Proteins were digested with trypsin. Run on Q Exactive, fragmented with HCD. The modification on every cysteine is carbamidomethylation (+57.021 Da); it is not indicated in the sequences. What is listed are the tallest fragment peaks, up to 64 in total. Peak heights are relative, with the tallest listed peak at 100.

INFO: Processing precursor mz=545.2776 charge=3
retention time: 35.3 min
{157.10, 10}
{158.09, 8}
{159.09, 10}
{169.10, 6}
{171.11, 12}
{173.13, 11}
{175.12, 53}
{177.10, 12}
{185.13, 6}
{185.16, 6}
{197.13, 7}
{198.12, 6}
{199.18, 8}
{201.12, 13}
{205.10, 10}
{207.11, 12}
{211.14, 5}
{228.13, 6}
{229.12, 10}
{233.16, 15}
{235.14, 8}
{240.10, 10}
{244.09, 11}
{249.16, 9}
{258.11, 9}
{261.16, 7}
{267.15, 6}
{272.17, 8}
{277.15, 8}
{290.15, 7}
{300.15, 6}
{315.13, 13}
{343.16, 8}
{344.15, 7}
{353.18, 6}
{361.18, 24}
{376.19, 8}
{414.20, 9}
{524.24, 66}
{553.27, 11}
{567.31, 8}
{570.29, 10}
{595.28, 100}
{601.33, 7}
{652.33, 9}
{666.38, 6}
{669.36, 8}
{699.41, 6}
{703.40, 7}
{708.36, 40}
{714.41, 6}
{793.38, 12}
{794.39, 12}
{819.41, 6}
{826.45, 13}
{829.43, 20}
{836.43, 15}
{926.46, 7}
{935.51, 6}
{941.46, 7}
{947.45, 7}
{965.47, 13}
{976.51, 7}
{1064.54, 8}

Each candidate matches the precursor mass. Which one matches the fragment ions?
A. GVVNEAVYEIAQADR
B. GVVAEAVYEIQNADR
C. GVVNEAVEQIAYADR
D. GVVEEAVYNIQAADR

Option C. Ion matches (b and y): 8 for A, 4 for B, 13 for C and 4 for D.

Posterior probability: 0.99
Explained peaks:
ion	m/z
b2	157.10
y1-NH3	158.09
AV internal	171.11
y1	175.12
IA internal	185.13
VE-CO internal	201.12
VE internal	229.12
EQ-H2O internal	240.10
NE internal	244.09
EQ internal	258.11
y2	290.15
EAV internal	300.15
NEA internal	315.13
VNE internal	343.16
y3-NH3	344.15
b4-NH3	353.18
y3	361.18
VNEA internal	414.20
y4	524.24
b6-NH3	553.27
b6	570.29
y5	595.28
b7-NH3	652.33
b7	669.36
y6	708.36
y7-NH3	819.41
y7	836.43
b9	926.46
y8-H2O	947.45
y8	965.47
y9	1064.54